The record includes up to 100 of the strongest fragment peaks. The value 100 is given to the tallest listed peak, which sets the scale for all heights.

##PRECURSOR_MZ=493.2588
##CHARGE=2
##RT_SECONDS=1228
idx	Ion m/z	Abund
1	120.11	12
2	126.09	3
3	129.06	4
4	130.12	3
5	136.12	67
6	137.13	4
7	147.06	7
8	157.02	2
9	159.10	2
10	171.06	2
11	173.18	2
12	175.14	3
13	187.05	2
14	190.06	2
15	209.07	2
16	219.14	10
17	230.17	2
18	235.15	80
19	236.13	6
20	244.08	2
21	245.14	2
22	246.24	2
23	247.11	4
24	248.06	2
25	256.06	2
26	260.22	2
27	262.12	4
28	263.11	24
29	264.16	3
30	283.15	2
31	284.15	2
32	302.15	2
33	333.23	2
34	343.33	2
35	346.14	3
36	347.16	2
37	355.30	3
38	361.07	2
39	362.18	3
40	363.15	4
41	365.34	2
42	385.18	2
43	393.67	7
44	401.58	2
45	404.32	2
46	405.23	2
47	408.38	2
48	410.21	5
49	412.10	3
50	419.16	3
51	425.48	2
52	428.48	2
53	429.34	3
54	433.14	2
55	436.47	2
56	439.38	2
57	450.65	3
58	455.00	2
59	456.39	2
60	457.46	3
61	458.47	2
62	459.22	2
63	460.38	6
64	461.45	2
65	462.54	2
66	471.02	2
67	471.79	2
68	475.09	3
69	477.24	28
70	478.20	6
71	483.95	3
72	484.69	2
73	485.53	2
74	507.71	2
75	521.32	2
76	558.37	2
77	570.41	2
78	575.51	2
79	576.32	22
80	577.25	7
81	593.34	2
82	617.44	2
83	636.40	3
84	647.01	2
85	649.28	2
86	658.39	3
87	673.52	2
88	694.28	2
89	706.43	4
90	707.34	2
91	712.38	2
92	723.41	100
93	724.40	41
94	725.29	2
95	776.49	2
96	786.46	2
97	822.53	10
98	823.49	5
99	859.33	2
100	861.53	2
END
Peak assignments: 175.14: y1, 262.12: y2, 363.15: y3, 477.24: y4, 576.32: y5, 723.41: y6, 822.53: y7, 263.11: b2, 410.21: b3, 346.14: y3-NH3, 459.22: y4-H2O, 235.15: a2, 120.11: F immonium, 478.20: y4 iso1, 577.25: y5 iso1, 823.49: y7 iso1
Best hit: YVFVNTSR [near certain, 99%]
Monoisotopic mass: 984.5029 Da; Matched intensity: 50%; Cleavages seen: 7 of 7; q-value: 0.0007; Source protein: Ig-like, group 2 (Ccel_3406, B8I1Q9); Organism: Ruminiclostridium cellulolyticum; Neutral mass: 984.503 Da; Termini: one end was not made by the enzyme; Residues the ladder does not order: none

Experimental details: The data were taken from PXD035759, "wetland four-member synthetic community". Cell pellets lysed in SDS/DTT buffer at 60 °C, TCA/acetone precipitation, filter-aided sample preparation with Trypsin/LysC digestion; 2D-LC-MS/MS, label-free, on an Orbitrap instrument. Experimental condition: organism: Ruminiclostridium cellulolyticum + Desulfovibrio vulgaris + Methanospirillum hungatei + Methanosaeta concilii; strain: H10 + Hildenborough + JF-1 + GP6; material: cells (quad-culture cell pellet); medium: modified VM medium with 10 g/L cellulose. Protein digestion was performed with trypsin. Run on LTQ Orbitrap Elite, fragmented with HCD. Fragments were measured at unit resolution, so match them within 0.5 m/z.